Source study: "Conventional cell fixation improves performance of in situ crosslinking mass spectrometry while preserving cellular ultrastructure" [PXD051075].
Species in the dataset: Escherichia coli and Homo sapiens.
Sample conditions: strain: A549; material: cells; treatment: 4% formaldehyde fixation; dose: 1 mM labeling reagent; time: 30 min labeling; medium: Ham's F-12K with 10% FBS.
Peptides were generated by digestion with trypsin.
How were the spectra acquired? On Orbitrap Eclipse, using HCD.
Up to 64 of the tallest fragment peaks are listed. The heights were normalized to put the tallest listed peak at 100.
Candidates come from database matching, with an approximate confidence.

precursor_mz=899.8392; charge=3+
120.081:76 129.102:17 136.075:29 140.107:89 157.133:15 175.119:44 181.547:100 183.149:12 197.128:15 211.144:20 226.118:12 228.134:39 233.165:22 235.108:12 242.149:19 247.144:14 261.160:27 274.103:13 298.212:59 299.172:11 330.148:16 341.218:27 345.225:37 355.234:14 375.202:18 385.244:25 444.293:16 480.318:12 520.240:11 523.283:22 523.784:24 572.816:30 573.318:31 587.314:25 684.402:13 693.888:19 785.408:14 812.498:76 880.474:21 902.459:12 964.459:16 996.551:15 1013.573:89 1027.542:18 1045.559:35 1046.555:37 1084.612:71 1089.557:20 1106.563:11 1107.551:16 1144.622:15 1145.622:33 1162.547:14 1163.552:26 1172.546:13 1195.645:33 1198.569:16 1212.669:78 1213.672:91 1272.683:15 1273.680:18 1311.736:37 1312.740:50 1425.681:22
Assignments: y1 +R (175.119) | y3 +GL (345.225) | y4 +V (444.293) | y8 (812.498) | y10 +NS (1013.573) | y11 +A (1084.612) | y12 +Q (1212.669) | y13 +V (1311.736) | b9 (1046.555) | b9²⁺ (523.784) | b10 +V (1145.622) | b10²⁺ (573.318) | b11 +Q (1273.680) | b12²⁺ +L (693.888) | b19²⁺ (1027.542) | y10-NH3 (996.551) | y12-NH3 (1195.645) | int(VQ) (228.134) | int(IF-CO) (233.165) | int(QL) (242.149) | int(FV) (247.144) | int(IF) (261.160) | int(VQA) (299.172) | int(VQL) (341.218) | int(FVQ) (375.202) | F immonium (120.081) | y12 M+1 (1213.672) | y13 M+1 (1312.740)
Leading candidate: LK(+58.01)SIDNGIFVQLVQANSPASLVGLR - moderate, 65%
Observed mass: 2696.496 Da